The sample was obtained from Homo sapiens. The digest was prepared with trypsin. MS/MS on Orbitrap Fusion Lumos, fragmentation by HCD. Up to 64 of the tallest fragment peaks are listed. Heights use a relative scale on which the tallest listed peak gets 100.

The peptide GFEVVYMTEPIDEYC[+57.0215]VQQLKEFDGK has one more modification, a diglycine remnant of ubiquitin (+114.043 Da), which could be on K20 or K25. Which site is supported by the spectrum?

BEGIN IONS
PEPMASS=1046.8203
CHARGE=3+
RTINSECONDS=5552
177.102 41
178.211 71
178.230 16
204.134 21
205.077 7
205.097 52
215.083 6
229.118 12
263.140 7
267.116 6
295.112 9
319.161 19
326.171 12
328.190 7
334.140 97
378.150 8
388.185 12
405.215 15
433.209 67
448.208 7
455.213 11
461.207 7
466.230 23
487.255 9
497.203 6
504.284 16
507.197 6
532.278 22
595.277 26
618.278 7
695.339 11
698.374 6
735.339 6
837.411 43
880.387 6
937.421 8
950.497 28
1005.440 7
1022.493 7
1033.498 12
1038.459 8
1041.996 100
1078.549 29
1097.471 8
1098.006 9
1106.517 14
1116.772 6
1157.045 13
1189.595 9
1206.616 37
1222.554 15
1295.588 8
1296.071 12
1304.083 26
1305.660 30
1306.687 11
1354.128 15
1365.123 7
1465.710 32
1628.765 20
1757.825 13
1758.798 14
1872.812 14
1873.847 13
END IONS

The site is K20: GFEVVYMTEPIDEYC[+57.0215]VQQLK[+114.0429]EFDGK. Putting the modification on K20 matches y2 at 204.134, y4 at 466.230 and y5 at 595.277; putting it on K25 does not.

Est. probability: 99%
What each peak is: y2 = 204.134 | y3 = 319.161 | y4 = 466.230 | y5 = 595.277 | y6 = 837.411 | y7 = 950.497 | y8 = 1078.549 | y9 = 1206.616 | y10 = 1305.660 | y11 = 1465.710 | y12 = 1628.765 | y13 = 1757.825 | y16++ = 1041.996 | y17++ = 1106.517 | y18++ = 1157.045 | y19++ = 1222.554 | y20++ = 1304.083 | b2 = 205.097 | b3 = 334.140 | b4 = 433.209 | b5 = 532.278 | b6 = 695.339 | y9-NH3 = 1189.595 | y16-NH3++ = 1033.498 | y17-NH3++ = 1098.006 | y20-NH3++ = 1295.588 | b9-H2O = 1038.459 | a2 = 177.102 | a4 = 405.215 | a5 = 504.284 | internal-EV = 229.118 | internal-VY = 263.140 | internal-YM-CO = 267.116 | internal-YM = 295.112 | internal-PID = 326.171 | internal-EPID = 455.213 | internal-PIDEY = 618.278